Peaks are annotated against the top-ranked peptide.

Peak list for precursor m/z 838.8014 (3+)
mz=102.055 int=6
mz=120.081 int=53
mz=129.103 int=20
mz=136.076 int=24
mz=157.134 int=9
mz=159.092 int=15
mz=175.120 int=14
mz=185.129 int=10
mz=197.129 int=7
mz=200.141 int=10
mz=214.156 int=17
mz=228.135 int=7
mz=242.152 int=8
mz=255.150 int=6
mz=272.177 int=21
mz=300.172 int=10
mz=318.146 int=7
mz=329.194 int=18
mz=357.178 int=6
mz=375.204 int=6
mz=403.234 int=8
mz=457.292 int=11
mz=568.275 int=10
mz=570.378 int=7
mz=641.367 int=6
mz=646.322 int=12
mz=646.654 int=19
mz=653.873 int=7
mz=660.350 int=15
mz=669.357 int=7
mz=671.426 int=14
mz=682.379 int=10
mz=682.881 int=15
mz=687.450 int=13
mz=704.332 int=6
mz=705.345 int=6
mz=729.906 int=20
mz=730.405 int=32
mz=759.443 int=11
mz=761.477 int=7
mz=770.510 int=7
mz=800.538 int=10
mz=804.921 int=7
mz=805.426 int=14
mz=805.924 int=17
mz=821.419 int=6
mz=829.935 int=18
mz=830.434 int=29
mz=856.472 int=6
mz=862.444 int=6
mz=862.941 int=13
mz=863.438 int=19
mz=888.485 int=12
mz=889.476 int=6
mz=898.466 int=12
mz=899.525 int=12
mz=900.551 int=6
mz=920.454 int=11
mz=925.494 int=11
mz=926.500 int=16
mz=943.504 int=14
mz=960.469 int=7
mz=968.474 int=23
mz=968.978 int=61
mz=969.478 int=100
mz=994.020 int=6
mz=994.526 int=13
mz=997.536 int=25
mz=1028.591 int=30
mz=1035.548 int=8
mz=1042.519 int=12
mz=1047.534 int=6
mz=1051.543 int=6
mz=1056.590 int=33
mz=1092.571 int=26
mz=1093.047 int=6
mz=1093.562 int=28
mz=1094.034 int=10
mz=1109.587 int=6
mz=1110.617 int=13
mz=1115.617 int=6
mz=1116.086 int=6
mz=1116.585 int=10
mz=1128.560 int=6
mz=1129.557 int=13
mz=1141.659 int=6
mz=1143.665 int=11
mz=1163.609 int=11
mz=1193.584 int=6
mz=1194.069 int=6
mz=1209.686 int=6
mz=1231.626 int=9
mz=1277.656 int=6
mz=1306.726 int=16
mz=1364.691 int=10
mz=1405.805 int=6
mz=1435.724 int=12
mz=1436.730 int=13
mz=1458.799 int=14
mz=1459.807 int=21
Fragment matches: 102.055 a1, 120.081 imm. F, 136.076 imm. Y, 175.120 y1, 318.146 int(PGY), 329.194 y3, 375.204 int(FNL), 457.292 y4, 570.378 y5, 660.350 b5, 671.426 y6, 729.906 y13^2, 730.405 y13^2 iso1, 856.472 b7, 899.525 y8, 925.494 b8-18, 943.504 b8, 1028.591 y9, 1056.590 b9, 1141.659 y10, 1458.799 y13, 1459.807 y13 iso1
ID: ERFNLPVSIPGYLEEVTLKPGR
ID confidence: 0.99
Molecular formula: C115H184N30O33
Precursor error: +7.2 ppm
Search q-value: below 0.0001
Source protein: Metallo-beta-lactamase family protein (DVU_1530, Q72BV4)
Protein positions: 448-469
Organism: Nitratidesulfovibrio vulgaris
Observed mass: 2513.382 Da
Residues the ladder does not order: E1-L5, P6-V7, P10-Y12, E15-V16, P20-G21
Likely co-fragmented peptide: QIASNAGFEGSIVVER, charge 2, m/z 838.94; its peaks: 242.152 b2, 403.234 y3, 759.443 y7, 888.485 y8, 1035.548 y9, 1092.571 y10, 1163.609 y11, 1277.656 y12, 1364.691 y13, 1435.724 y14

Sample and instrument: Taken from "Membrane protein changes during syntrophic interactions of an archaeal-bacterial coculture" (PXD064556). The study covers Nitratidesulfovibrio vulgaris str. Hildenborough and Methanococcus maripaludis S2. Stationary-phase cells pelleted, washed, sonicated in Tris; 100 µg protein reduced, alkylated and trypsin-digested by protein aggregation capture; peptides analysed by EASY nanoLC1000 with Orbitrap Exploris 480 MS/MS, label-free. Conditions of this sample: material: whole cells; medium: CCMA medium, anaerobic, 37 °C; time: stationary phase. Peptides were produced with trypsin as the protease. Precursors were fragmented using HCD; instrument: Orbitrap Exploris 480.